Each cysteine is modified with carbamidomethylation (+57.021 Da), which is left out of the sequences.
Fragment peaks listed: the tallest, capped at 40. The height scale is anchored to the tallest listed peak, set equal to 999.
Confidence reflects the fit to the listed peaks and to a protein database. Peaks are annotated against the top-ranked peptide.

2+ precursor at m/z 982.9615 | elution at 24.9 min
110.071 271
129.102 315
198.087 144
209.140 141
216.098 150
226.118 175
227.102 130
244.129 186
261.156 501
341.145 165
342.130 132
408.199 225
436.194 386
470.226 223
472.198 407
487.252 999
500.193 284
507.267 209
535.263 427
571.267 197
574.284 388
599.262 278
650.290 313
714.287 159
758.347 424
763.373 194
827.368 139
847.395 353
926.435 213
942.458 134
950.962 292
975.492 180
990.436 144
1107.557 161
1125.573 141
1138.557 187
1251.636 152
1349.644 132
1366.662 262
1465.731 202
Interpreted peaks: y4 (487.252); y2 (261.156); b6-CH4SO (535.263); y6-H2O (758.347); a5 (472.198); y5 (574.284); b5-CH4SO (436.194); y7 (847.395); y1-H2O (129.102); b7-CH4SO (650.290); precursor-CH4SO²⁺ (950.962); b5 (500.193); b6 (599.262); imm(H) (110.071); y11 (1366.662); y4-NH3 (470.226); b9-CH4SO (926.435); y12 (1465.731); a6 (571.267); b8-CH4SO (763.373); y9 (1138.557); y2-NH3 (244.129); y8 (975.492); int PEN (341.145); b7 (714.287); y10 (1251.636); b3 (216.098); b9 (990.436); b3-H2O (198.087); b11-CH4SO (1125.573); b8 (827.368); y11-NH3 (1349.644); int PE (227.102)
Putative IDs: {"GSAM[Oxidation]HVDLYKAW[Oxidation]SPENK": "more likely than not, 65%", "GSAMH[Oxidation]VDLYKAW[Oxidation]SPENK": "less likely, 10%"}
Neutral mass: 1963.908 Da

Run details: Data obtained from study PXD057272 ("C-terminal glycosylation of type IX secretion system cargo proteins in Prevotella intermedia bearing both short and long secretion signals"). The sample was prepared from Prevotella intermedia ATCC 25611 = DSM 20706. Sample details: strain: ATCC 25611; medium: brain-heart infusion and tryptic soy broth with hemin, vitamin K and cysteine; time: 24 h growth. Proteolytic enzyme: trypsin. Instrument used: Orbitrap Fusion Lumos.